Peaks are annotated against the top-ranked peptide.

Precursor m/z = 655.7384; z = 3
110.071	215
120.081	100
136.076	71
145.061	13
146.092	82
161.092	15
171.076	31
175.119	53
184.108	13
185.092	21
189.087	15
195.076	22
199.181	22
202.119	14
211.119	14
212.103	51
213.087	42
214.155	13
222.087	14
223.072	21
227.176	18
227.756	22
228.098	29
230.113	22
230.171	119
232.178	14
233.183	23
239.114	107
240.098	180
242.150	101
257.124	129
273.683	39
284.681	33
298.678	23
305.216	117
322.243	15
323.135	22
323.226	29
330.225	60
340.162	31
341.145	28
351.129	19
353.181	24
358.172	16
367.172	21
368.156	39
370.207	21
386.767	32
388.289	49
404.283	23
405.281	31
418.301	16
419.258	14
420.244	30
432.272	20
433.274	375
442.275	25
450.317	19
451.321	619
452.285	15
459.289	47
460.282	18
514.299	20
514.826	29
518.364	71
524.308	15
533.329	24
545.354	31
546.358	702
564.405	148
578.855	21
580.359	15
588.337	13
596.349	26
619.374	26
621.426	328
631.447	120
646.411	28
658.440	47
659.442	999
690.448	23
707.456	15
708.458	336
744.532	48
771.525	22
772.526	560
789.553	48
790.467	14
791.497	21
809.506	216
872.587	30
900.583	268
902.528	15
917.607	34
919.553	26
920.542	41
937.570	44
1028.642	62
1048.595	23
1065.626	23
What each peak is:
  451.321 y1 +K[+304.2071]
  564.405 y2 +L
  621.426 y3 +G
  708.458 y4 +S
  809.506 y5 +T
  937.570 y6 +Q
  1065.626 y7 +Q
  433.274 b1 +[+304.2071]-Q
  546.358 b2 +L
  659.442 b3 +L
  772.526 b4 +L
  900.583 b5 +Q
  1028.642 b6 +Q
  690.448 y4-H2O
  791.497 y5-H2O
  919.553 y6-H2O
  920.542 y6-NH3
  460.282 y6-H2O++
  1048.595 y7-NH3
  524.308 y7-H2O++
  588.337 y8-H2O++
  405.281 a1
  518.364 a2
  631.447 a3
  744.532 a4
  872.587 a5
  145.061 int. SG
  161.092 int. TS-CO
  171.076 int. TS-H2O
  189.087 int. TS
  199.181 int. LL-CO
  202.119 int. QT-CO
  212.103 int. QT-H2O
  214.155 int. LQ-CO
  227.176 int. LL
  230.113 int. QT
  242.150 int. LQ
  257.124 int. QQ
  340.162 int. QQT-H2O
  358.172 int. QQT
  370.207 int. LQQ
  305.216 cleaved tag
Best match: [+304.2071]-QLLLQQQTSGLK[+304.2071]
Match confidence: firm
Next best: none
Molecular formula: C75[13C]14H155N19[15N]4O25
Calculated mass: 1964.1916 Da
Explained intensity: 72%
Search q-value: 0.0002
Species: Homo sapiens

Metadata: Sample species: Homo sapiens. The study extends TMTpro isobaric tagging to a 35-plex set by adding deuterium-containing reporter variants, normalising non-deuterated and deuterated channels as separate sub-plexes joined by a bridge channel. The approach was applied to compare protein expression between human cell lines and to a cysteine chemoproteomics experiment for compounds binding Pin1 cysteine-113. Experimental condition: material: cells. The digesting enzyme was trypsin. Fragmentation was done with HCD.